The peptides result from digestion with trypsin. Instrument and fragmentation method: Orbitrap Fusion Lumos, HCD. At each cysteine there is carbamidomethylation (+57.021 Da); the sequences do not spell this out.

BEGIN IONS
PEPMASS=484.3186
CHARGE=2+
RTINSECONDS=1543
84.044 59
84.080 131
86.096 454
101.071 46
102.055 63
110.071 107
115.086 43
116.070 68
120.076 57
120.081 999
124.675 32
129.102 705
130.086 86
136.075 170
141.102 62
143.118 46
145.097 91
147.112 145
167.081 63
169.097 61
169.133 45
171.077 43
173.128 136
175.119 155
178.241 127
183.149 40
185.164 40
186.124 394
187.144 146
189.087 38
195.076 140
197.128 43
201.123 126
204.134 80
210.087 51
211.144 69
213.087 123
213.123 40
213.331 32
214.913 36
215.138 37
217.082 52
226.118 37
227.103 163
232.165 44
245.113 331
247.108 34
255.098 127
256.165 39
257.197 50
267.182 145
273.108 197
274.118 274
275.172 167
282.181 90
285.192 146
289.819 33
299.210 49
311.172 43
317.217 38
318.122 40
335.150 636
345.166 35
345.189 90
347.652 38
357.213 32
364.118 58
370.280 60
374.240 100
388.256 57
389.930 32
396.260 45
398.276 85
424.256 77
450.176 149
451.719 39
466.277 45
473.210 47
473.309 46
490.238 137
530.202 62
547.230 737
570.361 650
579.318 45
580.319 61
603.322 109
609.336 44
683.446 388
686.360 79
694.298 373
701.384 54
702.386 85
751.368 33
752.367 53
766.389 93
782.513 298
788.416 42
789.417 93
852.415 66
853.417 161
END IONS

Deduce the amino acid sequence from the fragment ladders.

Precursor m/z 484.3186 at 2+ works out to 966.623 Da neutral mass.

y series from the C-terminal end, starting value H2O + H+ (19.018):
y1 147.112: +128.094 = K
y3 317.217: +170.105 = possibly A + V, or G + L/I
y4 374.240: +57.023 = G
y5 473.309: +99.069 = V
y6 570.361: +97.052 = P
y7 683.446: +113.085 = L/I
y8 782.513: +99.067 = V
Whole peptide (MH+) minus the last y ion: 185.12 = possibly G + K

The b series goes from the N-terminus, and its starting value is a proton (1.007):
b2 186.124: +185.117 = possibly G + K
b3 285.192: +99.068 = V
b4 398.276: +113.084 = L/I

Combined: [185.117 Da]VLPVG[170.105 Da]K. These steps give only the mass of each gap. Each L may be isoleucine.

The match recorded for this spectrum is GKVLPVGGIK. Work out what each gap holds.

185.117: GK, 185.116 by calculation
170.105: GI, 170.106 by calculation
Whole peptide: calculated 966.623 Da, measured 966.623.

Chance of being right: 99%
Peaks accounted for:
immonium K-NH3 84.080
immonium L/I 86.096
y1-H2O 129.102
y1-NH3 130.086
y1 147.112
b2-NH3 169.097
b2 186.124
a3 257.197
b3-H2O 267.182
b3 285.192
y3-H2O 299.210
internal-PVGG 311.172
y3 317.217
y4-NH3 357.213
a4 370.280
y4 374.240
b4 398.276
internal-PVGGI 424.256
y5 473.309
y6 570.361
y7 683.446
y8 782.513